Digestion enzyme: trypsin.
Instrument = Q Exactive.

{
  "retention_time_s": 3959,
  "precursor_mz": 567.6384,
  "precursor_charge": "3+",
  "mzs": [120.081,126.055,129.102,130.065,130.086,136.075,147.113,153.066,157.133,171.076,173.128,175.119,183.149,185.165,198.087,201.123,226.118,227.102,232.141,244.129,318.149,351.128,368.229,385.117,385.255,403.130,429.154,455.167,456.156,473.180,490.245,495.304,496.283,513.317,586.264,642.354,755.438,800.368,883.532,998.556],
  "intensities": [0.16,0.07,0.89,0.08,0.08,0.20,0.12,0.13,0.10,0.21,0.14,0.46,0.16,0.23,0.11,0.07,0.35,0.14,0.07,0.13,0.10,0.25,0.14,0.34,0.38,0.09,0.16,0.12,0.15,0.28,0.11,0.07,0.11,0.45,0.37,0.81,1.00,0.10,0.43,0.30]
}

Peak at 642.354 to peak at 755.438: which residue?
Gap 113.084: leucine or isoleucine (L/I), residue mass 113.084.

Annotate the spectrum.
{"175.12": "y1", "385.26": "y3", "513.32": "y4", "642.35": "y5", "755.44": "y6", "883.53": "y7", "998.56": "y8", "368.23": "y3-NH3", "495.30": "y4-H2O", "496.28": "y4-NH3", "198.09": "b2-H2O", "403.13": "b4-NH3", "473.18": "b5-H2O", "586.26": "b6-H2O", "226.12": "int(QP)", "244.13": "int(DK)"}

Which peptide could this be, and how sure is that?
QSCTALVDKLEQPIR, probability 99%

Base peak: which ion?
m/z 755.438 represents y6, namely the last 6 residues (LEQPIR), charge 1+.